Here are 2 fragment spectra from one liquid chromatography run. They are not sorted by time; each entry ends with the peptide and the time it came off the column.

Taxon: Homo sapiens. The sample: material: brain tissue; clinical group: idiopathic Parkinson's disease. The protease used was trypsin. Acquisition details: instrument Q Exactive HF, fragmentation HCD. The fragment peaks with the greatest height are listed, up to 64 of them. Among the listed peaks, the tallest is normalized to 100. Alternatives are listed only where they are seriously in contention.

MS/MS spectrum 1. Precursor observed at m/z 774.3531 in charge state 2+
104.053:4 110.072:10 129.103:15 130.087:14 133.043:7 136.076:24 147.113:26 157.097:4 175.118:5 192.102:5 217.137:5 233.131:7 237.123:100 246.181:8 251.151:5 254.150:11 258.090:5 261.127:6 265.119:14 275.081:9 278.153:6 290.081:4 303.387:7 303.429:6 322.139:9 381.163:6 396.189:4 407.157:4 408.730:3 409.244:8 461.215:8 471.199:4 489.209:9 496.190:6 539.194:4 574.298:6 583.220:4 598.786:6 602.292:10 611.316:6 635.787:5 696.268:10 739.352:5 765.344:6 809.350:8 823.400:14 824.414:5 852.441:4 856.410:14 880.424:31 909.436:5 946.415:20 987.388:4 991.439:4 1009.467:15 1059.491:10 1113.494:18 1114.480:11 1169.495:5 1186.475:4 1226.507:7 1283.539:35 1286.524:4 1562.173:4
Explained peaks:
147.113	y1+ +K
278.153	y2+ +M
381.163	y3+ +C
496.190	y4+ +D
696.268	y6+ +AE
809.350	y7+ +L
946.415	y8+ +H
1059.491	y9+ +L
598.786	y10++ +H
489.209	b4+
602.292	b5+ +L
739.352	b6+ +H
852.441	b7+ +L
635.787	b11++
129.103	y1-H2O+
130.087	y1-NH3+
261.127	y2-NH3+
471.199	b4-H2O+
461.215	a4+
574.298	a5+
765.344	precursor-H2O++
104.053	imm. M
110.072	imm. H
136.076	imm. Y
Candidate: YSTHLHLAEDCMK
Confidence in the match: 99%
Eluted at 75.2 min

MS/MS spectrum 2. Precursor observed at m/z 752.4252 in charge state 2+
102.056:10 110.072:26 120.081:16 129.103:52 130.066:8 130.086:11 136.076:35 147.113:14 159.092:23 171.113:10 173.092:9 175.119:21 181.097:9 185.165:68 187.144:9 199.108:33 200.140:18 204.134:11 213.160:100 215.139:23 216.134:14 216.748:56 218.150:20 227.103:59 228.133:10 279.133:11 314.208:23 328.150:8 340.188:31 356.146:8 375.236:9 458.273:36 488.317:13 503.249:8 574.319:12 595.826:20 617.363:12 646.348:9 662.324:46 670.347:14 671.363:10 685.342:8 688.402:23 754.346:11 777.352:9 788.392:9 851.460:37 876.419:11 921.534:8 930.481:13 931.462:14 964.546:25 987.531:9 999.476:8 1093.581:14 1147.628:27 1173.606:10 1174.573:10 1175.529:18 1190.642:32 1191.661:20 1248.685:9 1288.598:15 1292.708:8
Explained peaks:
147.113	y1+ +K
218.150	y2+ +A
375.236	y3+ +R(cit)
488.317	y4+ +L
617.363	y5+ +E
688.402	y6+ +A
851.460	y7+ +Y
964.546	y8+ +L
1093.581	y9+ +E
1190.642	y10+ +P
595.826	y10++
646.348	y11++ +T
213.160	b2+ +VL
314.208	b3+ +T
129.103	y1-H2O+
130.086	y1-NH3+
200.140	y2-H2O+
1173.606	y10-NH3+
185.165	a2+
328.150	internal TPE
340.188	internal PEL
503.249	internal PELY
102.056	imm. E
136.076	imm. Y
Candidate: VLTPELYAELR(cit)AK
Confidence in the match: 90%
Eluted at 129.0 min